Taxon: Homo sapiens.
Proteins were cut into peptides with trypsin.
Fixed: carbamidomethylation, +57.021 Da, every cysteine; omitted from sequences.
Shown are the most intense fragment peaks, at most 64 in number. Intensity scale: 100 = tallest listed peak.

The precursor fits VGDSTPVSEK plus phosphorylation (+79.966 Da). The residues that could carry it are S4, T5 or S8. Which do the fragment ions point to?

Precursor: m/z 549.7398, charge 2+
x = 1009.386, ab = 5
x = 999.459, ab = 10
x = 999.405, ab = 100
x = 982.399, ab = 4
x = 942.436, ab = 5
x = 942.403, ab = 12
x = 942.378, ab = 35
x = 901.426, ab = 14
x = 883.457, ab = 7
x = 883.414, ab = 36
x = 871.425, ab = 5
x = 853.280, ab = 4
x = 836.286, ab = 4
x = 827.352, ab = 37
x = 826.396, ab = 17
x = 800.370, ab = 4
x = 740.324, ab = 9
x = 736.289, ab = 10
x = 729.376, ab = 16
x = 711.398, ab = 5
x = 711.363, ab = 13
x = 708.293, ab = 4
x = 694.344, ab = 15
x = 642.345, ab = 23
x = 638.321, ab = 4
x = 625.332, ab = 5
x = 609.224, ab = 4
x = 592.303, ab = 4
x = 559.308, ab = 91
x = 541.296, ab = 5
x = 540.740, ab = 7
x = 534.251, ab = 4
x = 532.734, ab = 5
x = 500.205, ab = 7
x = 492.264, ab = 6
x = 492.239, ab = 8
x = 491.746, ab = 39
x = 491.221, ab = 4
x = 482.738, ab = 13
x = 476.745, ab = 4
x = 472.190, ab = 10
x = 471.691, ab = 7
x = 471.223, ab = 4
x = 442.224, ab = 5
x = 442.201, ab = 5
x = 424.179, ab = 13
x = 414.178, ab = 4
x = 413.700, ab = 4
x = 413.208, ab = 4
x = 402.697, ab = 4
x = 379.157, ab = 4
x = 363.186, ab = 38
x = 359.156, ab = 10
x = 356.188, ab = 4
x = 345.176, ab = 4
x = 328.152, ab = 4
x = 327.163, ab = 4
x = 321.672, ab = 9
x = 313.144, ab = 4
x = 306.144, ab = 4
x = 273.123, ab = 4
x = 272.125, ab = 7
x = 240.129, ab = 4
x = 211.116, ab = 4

The modification is on T5: VGDST(+79.97)PVSEK. Evidence: b4 at 359.156 and y6 at 740.324. Fits T5. Does not fit S4. Localization to T5 is in line with y3 at 363.186, y5 at 559.308 and b7 at 736.289; localization to S8 is not.

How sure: very high, 99%
Fragment matches: y3 (363.186), y5 (559.308), y6 (740.324), y7 (827.352), y7^2+ (414.178), y8 (942.378), y8^2+ (471.691), y9 (999.405), y9^2+ (500.205), b3 (272.125), b4 (359.156), b7 (736.289), y3-H2O (345.176), y5-H2O (541.296), y6-H3PO4 (642.345), y6-H3PO4^2+ (321.672), y7-H3PO4 (729.376), y9-H3PO4 (901.426), b7-H3PO4 (638.321), a7 (708.293), prec-H2O^2+ (540.740)